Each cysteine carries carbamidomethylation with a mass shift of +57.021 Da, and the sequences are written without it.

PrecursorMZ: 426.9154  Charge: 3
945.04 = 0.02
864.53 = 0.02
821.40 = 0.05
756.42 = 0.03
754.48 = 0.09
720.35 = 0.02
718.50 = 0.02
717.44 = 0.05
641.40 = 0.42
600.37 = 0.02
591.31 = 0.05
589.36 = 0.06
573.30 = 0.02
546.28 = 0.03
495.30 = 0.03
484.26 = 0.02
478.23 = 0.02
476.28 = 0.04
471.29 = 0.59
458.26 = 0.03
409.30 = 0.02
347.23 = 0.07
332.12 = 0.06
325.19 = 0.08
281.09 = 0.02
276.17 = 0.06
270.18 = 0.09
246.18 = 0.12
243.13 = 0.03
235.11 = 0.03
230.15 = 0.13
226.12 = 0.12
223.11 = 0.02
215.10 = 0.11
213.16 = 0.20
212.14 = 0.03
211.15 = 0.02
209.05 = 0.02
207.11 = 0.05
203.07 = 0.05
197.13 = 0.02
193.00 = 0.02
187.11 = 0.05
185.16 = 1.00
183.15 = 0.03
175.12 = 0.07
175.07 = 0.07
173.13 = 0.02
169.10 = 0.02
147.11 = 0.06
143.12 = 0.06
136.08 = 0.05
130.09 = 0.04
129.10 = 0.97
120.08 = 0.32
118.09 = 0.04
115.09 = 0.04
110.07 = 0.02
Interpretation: IVDSFKIETKV (99%)
Mods: none | Formula: C59H99N13O18 | Calculated mass: 1277.7231 Da | Intensity explained: 34% | Bond coverage: 8 of 10 | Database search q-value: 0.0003 | Protein match: PsbP C-terminal domain-containing protein (LOC100840391, A0A0Q3SFS4) | Location: 284-294 | Species: Brachypodium distachyon | Neutral mass: 1277.724 Da
Interpreted peaks: 118.09 = y1; 246.18 = y2; 347.23 = y3; 476.28 = y4; 589.36 = y5; 717.44 = y6; 864.53 = y7; 213.16 = b2; 458.26 = y4-H2O; 185.16 = a2; 478.23 = int(DSFK); 120.08 = imm(F)

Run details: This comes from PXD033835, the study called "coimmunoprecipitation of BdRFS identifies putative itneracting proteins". Organism of origin: Brachypodium distachyon. Experimental condition: material: leaf; health: healthy; extract: co-immunoprecipitation eluate, in-gel trypsin digest. The proteins were cleaved with trypsin. The data come from Q Exactive HF. The software merged each recognised isotope cluster into one peak at charge 1.